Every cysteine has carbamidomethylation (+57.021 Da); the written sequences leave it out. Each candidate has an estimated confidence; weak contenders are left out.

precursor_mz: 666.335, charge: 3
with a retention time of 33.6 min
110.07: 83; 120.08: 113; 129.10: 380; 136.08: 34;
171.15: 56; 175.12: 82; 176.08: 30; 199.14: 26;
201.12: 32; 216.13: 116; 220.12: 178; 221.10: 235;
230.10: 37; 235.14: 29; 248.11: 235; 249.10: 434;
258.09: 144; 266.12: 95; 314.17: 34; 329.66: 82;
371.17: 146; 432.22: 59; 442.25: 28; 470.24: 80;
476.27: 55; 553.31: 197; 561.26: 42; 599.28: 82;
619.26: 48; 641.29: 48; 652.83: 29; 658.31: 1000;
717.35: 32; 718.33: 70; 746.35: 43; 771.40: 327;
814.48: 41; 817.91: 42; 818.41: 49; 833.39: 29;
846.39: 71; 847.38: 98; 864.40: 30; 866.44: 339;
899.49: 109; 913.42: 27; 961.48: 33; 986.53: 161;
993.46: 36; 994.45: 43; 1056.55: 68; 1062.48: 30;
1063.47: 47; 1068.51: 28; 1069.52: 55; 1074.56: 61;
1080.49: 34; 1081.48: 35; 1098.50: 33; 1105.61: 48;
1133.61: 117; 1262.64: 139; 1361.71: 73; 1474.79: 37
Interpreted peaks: 110.07 -> H immonium | 120.08 -> F immonium | 175.12 -> y1 | 216.13 -> int SK | 230.10 -> int PC-CO | 248.11 -> b2-H2O | 249.10 -> b2-NH3 | 258.09 -> int PC | 266.12 -> b2 | 329.66 -> y5^2 | 371.17 -> int PCL | 432.22 -> y3 | 470.24 -> int PCLV | 561.26 -> y4 | 599.28 -> int PCLVE | 619.26 -> b5-NH3 | 641.29 -> y5-NH3 | 658.31 -> y5 | 717.35 -> b6-H2O | 718.33 -> b6-NH3 | 746.35 -> int PCLVEF | 771.40 -> y6 | 817.91 -> y13^2 | 818.41 -> y13^2 iso1 | 846.39 -> b7-H2O | 847.38 -> b7-NH3 | 864.40 -> b7 | 866.44 -> y14^2 | 899.49 -> y7 | 986.53 -> y8 | 993.46 -> b8-H2O | 994.45 -> b8-NH3 | 1080.49 -> b9-H2O | 1081.48 -> b9-NH3 | 1098.50 -> b9 | 1262.64 -> y10 | 1361.71 -> y11 | 1474.79 -> y12
Interpretation: QHPCLVEFSKLPEQER, probability 0.99
PTMs: only the fixed ones
Elemental formula: C87H137N25O27S
Theoretical neutral mass: 1995.9836 Da
Source protein: Ryanodine receptor 2 (RYR2, Q92736)
Location: 914-929
Protein's organism: Homo sapiens
Observed mass: 1995.983 Da
Residues whose order the peaks leave open: Q1-H2, Q14-E15

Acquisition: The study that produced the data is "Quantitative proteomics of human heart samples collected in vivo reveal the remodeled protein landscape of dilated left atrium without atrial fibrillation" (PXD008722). Origin (species): Homo sapiens. Experimental condition: material: right atrium biopsy; clinical group: mitral valve regurgitation; fraction: 2. Protein digestion was performed with trypsin. The instrument in this experiment was Q Exactive; ions were fragmented by HCD.